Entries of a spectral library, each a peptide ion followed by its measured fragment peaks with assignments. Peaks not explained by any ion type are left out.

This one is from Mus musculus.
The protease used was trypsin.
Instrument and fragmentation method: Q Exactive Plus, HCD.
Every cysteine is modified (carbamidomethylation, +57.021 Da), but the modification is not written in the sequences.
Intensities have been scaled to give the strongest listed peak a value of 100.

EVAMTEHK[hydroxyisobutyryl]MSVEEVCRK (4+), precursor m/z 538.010
102.055	30	a1
104.053	29	immonium M
110.071	17	immonium H
175.091	42	AM-CO internal
201.124	84	a2
203.085	16	AM internal
211.109	19	b2-H2O
229.119	13	b2
281.662	10	y4 2+
282.144	18	b3-H2O
337.183	15	y5-H2O 2+
346.184	10	y5 2+
352.200	12	HK[hydroxyisobutyryl] internal
368.159	11	TEH internal
401.701	17	y6-H2O 2+
463.246	35	y3
496.917	11	y11 3+
503.758	11	y8 2+
562.314	42	y4
573.615	22	y13 3+
582.293	17	TEHK[hydroxyisobutyryl] internal
617.297	9	y14 3+
640.980	8	y15 3+
676.347	11	y10 2+
691.358	62	y5
736.365	13	y11-NH3 2+
744.874	33	y11 2+
800.373	24	y12-H2O 2+
802.383	18	y6-H2O
820.401	100	y6
859.929	22	y13 2+
919.479	16	y7
1006.507	29	y8
1137.540	20	y9
1351.674	9	y10
Estimated probability: 90%

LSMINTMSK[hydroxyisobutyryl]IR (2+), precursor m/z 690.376
104.053	39	immonium M
173.129	9	a2
175.120	14	y1
183.113	6	b2-H2O
191.086	6	SM-CO internal
201.124	16	b2
216.099	4	NT internal
217.137	19	MI-CO internal
219.080	8	SM internal
228.135	5	IN internal
245.132	4	MI internal
271.177	2	y2-NH3
284.161	1	SK[hydroxyisobutyryl]-H2O internal
288.204	6	y2
302.171	2	SK[hydroxyisobutyryl] internal
304.169	2	a3
311.172	2	INT-H2O internal
314.154	31	b3-H2O
329.182	2	INT internal
332.165	9	b3
359.177	2	MIN internal
459.248	2	y7-H2O 2+
459.743	3	y7-NH3 2+
485.307	2	y3-NH3
502.338	5	y3
572.340	1	y4-NH3
589.370	22	y4
720.411	28	y5
803.440	3	y6-H2O
821.458	34	y6
917.489	11	y7-H2O
918.479	17	y7-NH3
935.501	100	y7
1030.579	3	y8-H2O
1031.559	7	y8-NH3
1048.587	32	y8
1162.596	2	y9-NH3
1179.625	10	y9
1248.645	2	y10-H2O
1249.654	2	y10-H2O isotope
1266.662	10	y10
Estimated probability: 90%

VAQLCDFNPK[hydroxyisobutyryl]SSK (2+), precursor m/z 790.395
101.071	45	immonium Q
129.102	6	y1-H2O
130.086	3	y1-NH3
133.043	12	immonium C(cam)
143.118	20	a2
147.113	7	y1
171.113	27	b2
200.104	25	AQ internal
214.156	17	QL-CO internal
234.146	10	y2
242.151	6	QL internal
271.176	4	a3
274.124	5	LC internal
276.065	11	CD internal
284.198	14	PK[hydroxyisobutyryl]-CO internal
299.172	59	b3
312.193	20	PK[hydroxyisobutyryl] internal
313.190	9	AQL internal
321.177	30	y3
377.144	3	DFN internal
381.215	5	PK[hydroxyisobutyryl]S-H2O internal
389.151	5	LCD internal
399.224	15	PK[hydroxyisobutyryl]S internal
412.256	7	b4
423.136	7	CDF internal
426.237	4	NPK[hydroxyisobutyryl] internal
486.258	4	PK[hydroxyisobutyryl]SS internal
535.310	7	y4
537.178	9	CDFN internal
614.351	10	y5-H2O
632.364	100	y5
696.339	10	y11-H2O 2+
729.377	5	y6-NH3
746.409	27	y6
893.475	24	y7
1008.505	36	y8
1150.516	5	y9-H2O
1151.496	5	y9-NH3
1168.532	54	y9
1281.616	30	y10
1392.660	8	y11-NH3
Estimated probability: 90%